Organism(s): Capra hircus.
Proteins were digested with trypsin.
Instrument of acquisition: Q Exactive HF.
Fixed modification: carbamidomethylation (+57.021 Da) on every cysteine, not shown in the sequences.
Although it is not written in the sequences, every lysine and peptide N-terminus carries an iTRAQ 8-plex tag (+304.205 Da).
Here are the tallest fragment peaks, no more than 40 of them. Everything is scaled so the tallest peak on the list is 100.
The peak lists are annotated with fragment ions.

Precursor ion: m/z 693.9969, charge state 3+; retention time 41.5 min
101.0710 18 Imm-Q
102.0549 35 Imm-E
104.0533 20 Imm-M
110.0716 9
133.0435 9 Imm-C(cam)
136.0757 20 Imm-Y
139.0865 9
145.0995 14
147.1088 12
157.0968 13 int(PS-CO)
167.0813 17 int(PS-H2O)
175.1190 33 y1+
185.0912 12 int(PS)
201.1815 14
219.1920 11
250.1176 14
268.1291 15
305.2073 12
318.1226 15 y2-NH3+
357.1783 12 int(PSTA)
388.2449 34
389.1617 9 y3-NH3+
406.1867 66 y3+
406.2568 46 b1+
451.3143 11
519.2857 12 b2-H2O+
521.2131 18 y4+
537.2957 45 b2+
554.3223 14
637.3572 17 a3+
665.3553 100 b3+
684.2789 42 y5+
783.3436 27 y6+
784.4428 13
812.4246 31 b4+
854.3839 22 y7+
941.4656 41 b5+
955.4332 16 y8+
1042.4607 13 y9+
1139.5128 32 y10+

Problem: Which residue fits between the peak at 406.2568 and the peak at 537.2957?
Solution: A residue mass of 131.0405, that of methionine (M), matches the observed gap of 131.0389.

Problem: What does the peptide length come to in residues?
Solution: Number of residues: 15.

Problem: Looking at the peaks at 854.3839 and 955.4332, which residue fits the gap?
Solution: With a residue mass of 101.0477, threonine (T) matches the gap of 101.0493.

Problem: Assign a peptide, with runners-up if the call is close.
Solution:
  TMQFEPSTAVYDACR (secure, 99%)